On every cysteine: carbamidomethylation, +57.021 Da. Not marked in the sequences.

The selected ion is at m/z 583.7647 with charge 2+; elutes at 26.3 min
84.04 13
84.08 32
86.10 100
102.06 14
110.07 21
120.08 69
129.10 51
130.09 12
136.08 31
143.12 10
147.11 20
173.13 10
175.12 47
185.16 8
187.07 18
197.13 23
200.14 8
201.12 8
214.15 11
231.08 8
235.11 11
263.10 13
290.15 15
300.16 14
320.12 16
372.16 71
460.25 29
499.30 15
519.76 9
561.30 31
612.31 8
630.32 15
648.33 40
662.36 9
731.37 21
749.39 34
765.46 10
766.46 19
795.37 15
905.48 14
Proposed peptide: (-17.03)-QIM(+15.99)M(+15.99)STGLDR
Match confidence: high, 99%
Formula: C46H79N13O18S2
Mass error: +3.5 ppm
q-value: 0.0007
Protein match: Aspartate--tRNA(Asp/Asn) ligase (aspS, O26328)
Protein's organism: Methanothermobacter thermautotrophicus
Precursor neutral mass: 1165.515 Da
Peak identities: 84.04 -> a1, 86.10 -> Imm-L/I, 175.12 -> y1, 197.13 -> a2, 290.15 -> y2, 372.16 -> b3, 460.25 -> y4, 561.30 -> y5, 630.32 -> y6-18, 648.33 -> y6, 731.37 -> y7-64, 795.37 -> y7

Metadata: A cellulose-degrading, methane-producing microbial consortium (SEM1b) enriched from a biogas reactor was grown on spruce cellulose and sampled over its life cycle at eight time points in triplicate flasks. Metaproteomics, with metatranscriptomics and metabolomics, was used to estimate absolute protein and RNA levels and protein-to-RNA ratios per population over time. Sample details: organism: SEM1b microbial consortium (Ruminiclostridium thermocellum, Coprothermobacter proteolyticus, Methanothermobacter thermautotrophicus and others); material: cells from culture; medium: spruce cellulose medium; time: 23 h. Enzyme used for proteolysis: trypsin. These are HCD spectra acquired on Q Exactive.